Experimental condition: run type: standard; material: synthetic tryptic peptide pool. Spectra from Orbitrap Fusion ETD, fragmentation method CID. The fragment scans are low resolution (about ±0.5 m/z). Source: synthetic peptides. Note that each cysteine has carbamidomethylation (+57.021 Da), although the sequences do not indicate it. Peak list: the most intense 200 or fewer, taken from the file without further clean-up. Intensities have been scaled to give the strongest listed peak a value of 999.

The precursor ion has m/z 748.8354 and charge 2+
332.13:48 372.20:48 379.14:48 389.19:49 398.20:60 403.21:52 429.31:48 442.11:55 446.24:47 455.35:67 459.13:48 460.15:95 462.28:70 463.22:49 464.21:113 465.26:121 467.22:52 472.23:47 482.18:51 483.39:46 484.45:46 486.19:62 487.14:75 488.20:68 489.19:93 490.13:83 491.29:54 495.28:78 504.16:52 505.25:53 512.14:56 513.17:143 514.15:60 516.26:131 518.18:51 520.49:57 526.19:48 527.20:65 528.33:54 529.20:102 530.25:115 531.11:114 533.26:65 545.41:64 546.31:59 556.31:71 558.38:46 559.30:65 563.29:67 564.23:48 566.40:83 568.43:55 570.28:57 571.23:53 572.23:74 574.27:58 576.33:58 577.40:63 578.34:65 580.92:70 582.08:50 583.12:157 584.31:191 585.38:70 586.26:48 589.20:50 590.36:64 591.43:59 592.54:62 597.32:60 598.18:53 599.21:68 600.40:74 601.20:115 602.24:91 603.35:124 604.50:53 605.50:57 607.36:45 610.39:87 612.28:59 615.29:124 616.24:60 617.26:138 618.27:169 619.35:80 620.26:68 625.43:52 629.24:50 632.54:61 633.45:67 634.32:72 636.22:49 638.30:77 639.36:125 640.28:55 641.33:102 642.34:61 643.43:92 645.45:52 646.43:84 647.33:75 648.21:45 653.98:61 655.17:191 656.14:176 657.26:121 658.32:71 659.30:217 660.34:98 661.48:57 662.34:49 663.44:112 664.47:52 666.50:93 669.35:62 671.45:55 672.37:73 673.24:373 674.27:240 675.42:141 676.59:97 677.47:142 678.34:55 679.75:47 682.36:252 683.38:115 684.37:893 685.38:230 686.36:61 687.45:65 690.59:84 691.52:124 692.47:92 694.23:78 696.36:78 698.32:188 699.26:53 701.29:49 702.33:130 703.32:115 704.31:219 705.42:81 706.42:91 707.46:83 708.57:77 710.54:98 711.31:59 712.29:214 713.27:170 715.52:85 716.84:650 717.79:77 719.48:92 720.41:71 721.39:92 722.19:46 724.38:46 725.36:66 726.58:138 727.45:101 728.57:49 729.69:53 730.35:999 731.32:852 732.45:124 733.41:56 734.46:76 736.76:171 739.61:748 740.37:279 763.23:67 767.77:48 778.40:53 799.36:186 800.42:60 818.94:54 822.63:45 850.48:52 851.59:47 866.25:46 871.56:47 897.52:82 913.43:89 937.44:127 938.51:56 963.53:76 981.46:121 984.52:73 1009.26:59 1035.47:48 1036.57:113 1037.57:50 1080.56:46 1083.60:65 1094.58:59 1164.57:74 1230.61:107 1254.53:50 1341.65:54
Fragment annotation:
403.21	y3 +CSH
516.26	y4 +L
615.29	y5 +V
702.33	y6 +S
799.36	y7 +P
913.43	y8 +N
984.52	y9 +A
1083.60	y10 +V
1230.61	y11 +M(+15.99)
513.17	b4
584.31	b5 +A
698.32	b6 +N
981.46	b9 +PSV
1094.58	b10 +L
1254.53	b11 +C
495.28	b4-18
556.31	a5
739.61	parent-18^2
514.15	b4 13C
585.38	b5 13C
616.24	y5 13C
699.26	b6 13C
800.42	y7 13C
Match: HEM(+15.99)VANPSVLCSH - low, 50% / HEM(+15.99)VANPSVICSH - low, 50%
These differ only by I and L, which have the same mass.
Neutral mass: 1495.656 Da